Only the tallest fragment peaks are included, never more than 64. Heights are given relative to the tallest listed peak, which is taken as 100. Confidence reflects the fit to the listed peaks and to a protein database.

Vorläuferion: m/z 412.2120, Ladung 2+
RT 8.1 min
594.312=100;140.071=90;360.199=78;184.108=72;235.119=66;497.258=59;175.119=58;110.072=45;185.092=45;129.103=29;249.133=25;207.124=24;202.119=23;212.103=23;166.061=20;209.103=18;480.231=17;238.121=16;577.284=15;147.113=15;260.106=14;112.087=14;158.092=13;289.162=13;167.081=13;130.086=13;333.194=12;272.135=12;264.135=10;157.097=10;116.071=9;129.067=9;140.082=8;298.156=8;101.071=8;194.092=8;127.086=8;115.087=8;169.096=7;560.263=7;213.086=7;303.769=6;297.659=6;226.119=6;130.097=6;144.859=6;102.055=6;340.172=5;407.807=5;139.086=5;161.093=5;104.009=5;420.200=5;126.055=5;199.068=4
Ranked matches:
- QTPHANR | 0.99
Modified residues: none
Precursor mass error: -0.2 ppm
Matched intensity: 56%
Backbone bonds with an ion: 5 of 6
Measured neutral mass: 822.409 Da
Fragment ions:
  594.312 y5
  360.199 y3
  235.119 PH internal
  497.258 y4
  175.119 y1
  110.072 imm(H)
  249.133 y4++
  207.124 PH-CO internal
  202.119 a2
  212.103 b2-H2O
  209.103 HA internal
  480.231 y4-NH3
  577.284 y5-NH3
  112.087 imm(R-NH3)
  158.092 y1-NH3
  289.162 y2
  272.135 y2-NH3
  101.071 a1
  213.086 b2-NH3
  297.659 y5++
  420.200 PHAN internal

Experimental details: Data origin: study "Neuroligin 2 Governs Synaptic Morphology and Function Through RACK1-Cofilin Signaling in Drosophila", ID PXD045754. Organism of origin: Drosophila melanogaster. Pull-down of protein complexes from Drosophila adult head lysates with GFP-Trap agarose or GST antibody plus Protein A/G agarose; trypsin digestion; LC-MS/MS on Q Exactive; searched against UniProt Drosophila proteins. Enzyme used for proteolysis: trypsin. Instrument: Q Exactive; fragmentation: HCD.